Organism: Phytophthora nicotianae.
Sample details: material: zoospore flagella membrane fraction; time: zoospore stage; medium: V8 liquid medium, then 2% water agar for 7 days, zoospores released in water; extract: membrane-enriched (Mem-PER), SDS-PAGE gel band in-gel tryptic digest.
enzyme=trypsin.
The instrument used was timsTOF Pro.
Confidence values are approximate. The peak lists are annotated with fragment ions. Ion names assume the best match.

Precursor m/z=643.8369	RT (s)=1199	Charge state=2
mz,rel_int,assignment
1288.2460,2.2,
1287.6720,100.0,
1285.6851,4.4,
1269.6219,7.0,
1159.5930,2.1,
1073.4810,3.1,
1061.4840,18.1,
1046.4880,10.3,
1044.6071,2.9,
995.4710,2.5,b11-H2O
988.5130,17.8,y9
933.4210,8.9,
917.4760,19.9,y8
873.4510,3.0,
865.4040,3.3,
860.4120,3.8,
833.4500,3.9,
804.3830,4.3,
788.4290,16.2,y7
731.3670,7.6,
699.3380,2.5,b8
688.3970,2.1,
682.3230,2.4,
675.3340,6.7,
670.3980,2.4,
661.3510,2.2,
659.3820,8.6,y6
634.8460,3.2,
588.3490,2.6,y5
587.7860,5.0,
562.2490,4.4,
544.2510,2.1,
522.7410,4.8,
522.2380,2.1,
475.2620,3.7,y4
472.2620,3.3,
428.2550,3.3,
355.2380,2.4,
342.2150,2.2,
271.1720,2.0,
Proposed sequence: AGAVAQ(+0.98)EALSNVR 99%
Mods: deamidation on Q6
Molecular formula: C53H91N17O20
Calculated monoisotopic mass: 1285.6626 Da
Error: -2.6 ppm
Explained intensity: 24%
Cleavages seen: 6 of 12
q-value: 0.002
Observed mass: 1285.659 Da
Order not shown by the fragments: A1-V4, S10-R13